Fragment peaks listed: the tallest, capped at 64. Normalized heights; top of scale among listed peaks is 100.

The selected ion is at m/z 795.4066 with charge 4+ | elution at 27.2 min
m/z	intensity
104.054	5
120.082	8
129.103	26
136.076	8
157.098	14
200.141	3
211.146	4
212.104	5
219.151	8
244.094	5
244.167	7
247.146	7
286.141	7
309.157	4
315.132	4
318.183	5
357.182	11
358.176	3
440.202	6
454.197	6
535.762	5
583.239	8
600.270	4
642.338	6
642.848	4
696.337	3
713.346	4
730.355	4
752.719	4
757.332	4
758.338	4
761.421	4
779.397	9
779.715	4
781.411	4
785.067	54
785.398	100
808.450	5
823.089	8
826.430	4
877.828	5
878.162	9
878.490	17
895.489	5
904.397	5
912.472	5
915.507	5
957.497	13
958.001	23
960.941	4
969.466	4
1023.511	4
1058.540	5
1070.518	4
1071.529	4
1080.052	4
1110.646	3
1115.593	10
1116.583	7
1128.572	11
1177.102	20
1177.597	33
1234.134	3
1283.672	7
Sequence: GVEANEILPPNMPGYKANPAGYSYDLAKAK, highly likely, 90%
Mods: none; Chemical formula: C143H220N36O44S; Theoretical neutral mass: 3177.5805 Da; Precursor mass error: +5.3 ppm; Backbone bonds with an ion: 14 of 29; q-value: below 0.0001; From protein: Periplasmic oligopeptide-binding protein (DEACI_1014, A0A8S0WWL1); Position in protein: 359-388; Species: Acididesulfobacillus acetoxydans; Neutral mass: 3177.597 Da
Fragment assignments: {"808.450": "y7", "895.489": "y8", "1058.540": "y9", "1115.593": "y10", "1283.672": "y12", "642.338": "y12²⁺", "957.497": "y18²⁺", "1080.052": "y20²⁺", "1128.572": "y21²⁺", "752.719": "y21³⁺", "1177.102": "y22²⁺", "785.067": "y22³⁺", "157.098": "b2", "286.141": "b3", "357.182": "b4", "600.270": "b6", "713.346": "b7", "826.430": "b8", "200.141": "y2-H2O", "1071.529": "y20-NH3²⁺", "454.197": "b5-NH3", "583.239": "b6-NH3", "696.337": "b7-NH3", "1116.583": "b11-H2O", "1023.511": "b20-H2O²⁺", "129.103": "a2", "211.146": "internal-LP", "212.104": "internal-PN", "244.094": "internal-NE", "309.157": "internal-PPN", "315.132": "internal-EAN", "440.202": "internal-PPNM", "104.054": "immonium M", "136.076": "immonium Y", "785.398": "y22³⁺ 13C", "958.001": "y18²⁺ 13C", "1177.597": "y22²⁺ 13C"}

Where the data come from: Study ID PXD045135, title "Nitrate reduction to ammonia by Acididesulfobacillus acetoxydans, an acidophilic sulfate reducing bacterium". The sample derives from Acididesulfobacillus acetoxydans. The proteins had been digested by trypsin. Data were collected with HCD fragmentation on Orbitrap Exploris 480.